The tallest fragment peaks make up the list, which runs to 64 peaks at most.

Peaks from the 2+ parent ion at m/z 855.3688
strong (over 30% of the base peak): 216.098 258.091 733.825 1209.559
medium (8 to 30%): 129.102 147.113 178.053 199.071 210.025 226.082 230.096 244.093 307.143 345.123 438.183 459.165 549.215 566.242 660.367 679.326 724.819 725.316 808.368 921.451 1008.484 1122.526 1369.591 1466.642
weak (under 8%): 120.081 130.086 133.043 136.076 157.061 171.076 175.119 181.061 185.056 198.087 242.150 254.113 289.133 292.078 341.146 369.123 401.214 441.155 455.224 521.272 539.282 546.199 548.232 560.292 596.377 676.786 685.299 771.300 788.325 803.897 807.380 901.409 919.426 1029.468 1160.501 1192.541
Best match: NEPC(+57.02)SNSLELQMC(+57.02)K
Chance of being right: 99%
PTMs: carbamidomethylation on C4 and carbamidomethylation on C13
Precursor mass error: +0.7 ppm
Backbone bonds with an ion: 12 of 13
Source protein: Uncharacterized protein (PLOB_00033633, A0ABN8P0M1)
Taxon: Porites lobata
Order not fixed by the main ion series: N1-E2
Fragment assignments:
ion	m/z
y12^2+	733.83
int. PC(+57.02)	258.09
a2	216.10
y10	1209.56
y2	307.14
y12	1466.64
y3	438.18
y5	679.33
b2	244.09
y6	808.37
int. PC(+57.02)-CO	230.10
b2-H2O	226.08
y4	566.24
y12-NH3^2+	725.32
y8	1008.48
y9	1122.53
y1	147.11
y7	921.45
y11	1369.59
int. PC(+57.02)S	345.12
y12-H2O^2+	724.82
y1-H2O	129.10
y4-NH3	549.22
int. PC(+57.02)SN	459.17
b3	341.15
C(cam) immonium	133.04
y1-NH3	130.09
y2-H2O	289.13
y4-H2O	548.23
int. PC(+57.02)SNS	546.20
int. LQ	242.15
y11^2+	685.30
int. MC(+57.02)	292.08
y11-NH3^2+	676.79
y10-NH3	1192.54

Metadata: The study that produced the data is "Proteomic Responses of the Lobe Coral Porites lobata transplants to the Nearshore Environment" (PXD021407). The analysed material came from Porites lobata. Experimental condition: material: coral fragment; extract: host S9 post-mitochondrial protein fraction, tryptic digest. Proteins were subjected to digestion with trypsin. The instrument in this experiment was Q Exactive; ions were fragmented by HCD.